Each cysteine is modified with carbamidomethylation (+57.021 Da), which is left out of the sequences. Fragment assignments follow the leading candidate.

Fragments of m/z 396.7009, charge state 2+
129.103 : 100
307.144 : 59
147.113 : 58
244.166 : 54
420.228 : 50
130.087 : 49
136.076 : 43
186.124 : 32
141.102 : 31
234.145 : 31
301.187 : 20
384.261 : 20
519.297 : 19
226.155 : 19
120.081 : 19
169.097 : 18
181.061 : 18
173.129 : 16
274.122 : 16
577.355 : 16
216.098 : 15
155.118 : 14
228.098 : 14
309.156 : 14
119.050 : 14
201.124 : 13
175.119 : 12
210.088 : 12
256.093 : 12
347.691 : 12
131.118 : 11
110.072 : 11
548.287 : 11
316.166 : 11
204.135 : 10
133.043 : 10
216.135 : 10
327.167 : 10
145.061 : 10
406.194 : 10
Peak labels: y1 +K = 147.113 | y2 +C = 307.144 | y3 +L = 420.228 | y4 +V = 519.297 | y1-18 = 129.103 | y1-17 = 130.087 | b3-18 = 256.093 | a2 = 145.061 | Imm-C(cam) = 133.043
Suggested sequence: DGTVLCK
Est. probability: 98%
Modifications: only the fixed ones
Molecular formula: C32H57N9O12S
Cleavages seen: 4 of 6
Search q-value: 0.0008
Precursor neutral mass: 791.387 Da
Order not fixed by the main ion series: D1-T3

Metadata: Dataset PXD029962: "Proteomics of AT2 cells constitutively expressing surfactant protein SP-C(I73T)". The sample was prepared from Mus musculus. The sample: strain: C57BL/6J; material: isolated lung alveolar type 2 cells; genotype: wild type (WT/CreERT). Proteins were digested with trypsin. MS2 spectra: HCD, acquired on Q Exactive HF.